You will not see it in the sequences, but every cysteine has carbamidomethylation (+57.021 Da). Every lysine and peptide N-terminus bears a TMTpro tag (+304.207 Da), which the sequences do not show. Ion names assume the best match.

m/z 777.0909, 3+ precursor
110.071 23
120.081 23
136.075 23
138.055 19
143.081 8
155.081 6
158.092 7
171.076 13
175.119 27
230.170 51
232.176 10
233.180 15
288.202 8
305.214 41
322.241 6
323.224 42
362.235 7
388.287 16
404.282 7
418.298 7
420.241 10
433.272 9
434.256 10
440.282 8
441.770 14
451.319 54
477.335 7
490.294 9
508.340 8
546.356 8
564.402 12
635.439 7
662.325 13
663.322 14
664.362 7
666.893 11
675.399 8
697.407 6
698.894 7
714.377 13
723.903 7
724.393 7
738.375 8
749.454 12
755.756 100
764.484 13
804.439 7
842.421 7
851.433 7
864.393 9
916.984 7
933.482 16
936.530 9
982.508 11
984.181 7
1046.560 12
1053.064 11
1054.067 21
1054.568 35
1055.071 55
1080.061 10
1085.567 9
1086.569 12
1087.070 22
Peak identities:
* 305.214 = tag ion
* 433.272 = b1
* 451.319 = y1
* 546.356 = b2
* 564.402 = y2
* 635.439 = y3
* 666.893 = y9-CH4SO^2
* 675.399 = b3
* 698.894 = y9^2
* 755.756 = precursor-CH4SO^3
* 764.484 = y4
* 804.439 = b4
* 933.482 = b5
* 1046.560 = b6
Best hit: QLEEELRTM(ox)DQ(deam)ALK
Assignment confidence: almost certain
Not ruled out: n/a
Formula: C87[13C]14H171N21[15N]4O34S
Theoretical neutral mass: 2328.2492 Da
Precursor mass error: +0.7 ppm
Intensity explained: 30%
Bond coverage: 10 of 13
Precursor neutral mass: 2328.251 Da

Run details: This sample is of Homo sapiens origin. The protease here was trypsin. Mass spectrometer Orbitrap Exploris 480, fragmentation HCD.